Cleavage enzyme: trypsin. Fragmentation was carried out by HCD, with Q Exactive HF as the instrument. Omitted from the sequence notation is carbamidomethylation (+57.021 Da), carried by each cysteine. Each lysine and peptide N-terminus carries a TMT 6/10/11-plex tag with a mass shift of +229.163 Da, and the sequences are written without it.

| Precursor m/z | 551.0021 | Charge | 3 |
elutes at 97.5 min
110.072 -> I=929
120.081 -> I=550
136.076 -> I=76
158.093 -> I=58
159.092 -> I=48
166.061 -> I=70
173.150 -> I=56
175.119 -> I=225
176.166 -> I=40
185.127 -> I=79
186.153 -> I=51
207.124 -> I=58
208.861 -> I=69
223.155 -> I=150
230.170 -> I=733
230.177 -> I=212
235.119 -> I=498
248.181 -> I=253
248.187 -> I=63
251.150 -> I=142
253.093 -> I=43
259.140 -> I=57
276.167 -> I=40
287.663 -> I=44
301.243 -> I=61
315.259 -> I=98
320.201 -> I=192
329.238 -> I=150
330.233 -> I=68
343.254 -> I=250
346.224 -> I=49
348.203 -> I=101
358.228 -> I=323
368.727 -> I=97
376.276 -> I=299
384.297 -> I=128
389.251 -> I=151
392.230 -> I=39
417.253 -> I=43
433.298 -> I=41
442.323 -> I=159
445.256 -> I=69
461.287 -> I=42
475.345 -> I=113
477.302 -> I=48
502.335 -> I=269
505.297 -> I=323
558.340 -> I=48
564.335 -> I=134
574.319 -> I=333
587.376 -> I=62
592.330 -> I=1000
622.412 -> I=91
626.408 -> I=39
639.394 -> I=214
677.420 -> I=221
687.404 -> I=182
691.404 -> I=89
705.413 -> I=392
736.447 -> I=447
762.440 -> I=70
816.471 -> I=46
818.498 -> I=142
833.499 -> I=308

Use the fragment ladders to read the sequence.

Precursor m/z 551.0021, charge 3+, neutral mass 1649.984 Da.

With water plus a proton (19.018) as the starting point, the y ladder from the C-terminus reads:
y1 175.119: +156.101 = R
y2 276.167: +101.048 = T
y3 389.251: +113.084 = L/I
y4 502.335: +113.084 = L/I
y5 639.394: +137.059 = H
y6 736.447: +97.053 = P
y7 833.499: +97.052 = P
Mass difference, last y ion to MH+: 817.49 = a gap of unknown composition

b ladder from the N-terminus, baseline proton = 1.007:
b1 358.228: +357.221 = Q with the terminal +229.16
b2 505.297: +147.069 = F
b3 592.330: +87.033 = S
b4 705.413: +113.083 = L/I
b5 818.498: +113.085 = L/I

Assigned peptide QFSILPPHILTR, theoretical mass 1649.982 Da. Telling L from I takes more than these masses.

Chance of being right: 0.99
What each peak is: imm(H) at 110.072, imm(F) at 120.081, y1-NH3 at 158.093, y1 at 175.119, int. PH-CO at 207.124, int. HI-CO at 223.155, tag ion at 230.170, int. PH at 235.119, int. HI at 251.150, y2-NH3 at 259.140, y2 at 276.167, y5++ at 320.201, a1 at 330.233, int. PHI at 348.203, b1 at 358.228, y6++ at 368.727, y3 at 389.251, y7++ at 417.253, int. LPPH at 445.256, int. PHIL at 461.287, a2 at 477.302, y4 at 502.335, b2 at 505.297, int. PPHIL at 558.340, a3 at 564.335, b3-H2O at 574.319, b3 at 592.330, y5 at 639.394, a4 at 677.420, b4-H2O at 687.404, b4 at 705.413, y6 at 736.447, y7-NH3 at 816.471, b5 at 818.498, y7 at 833.499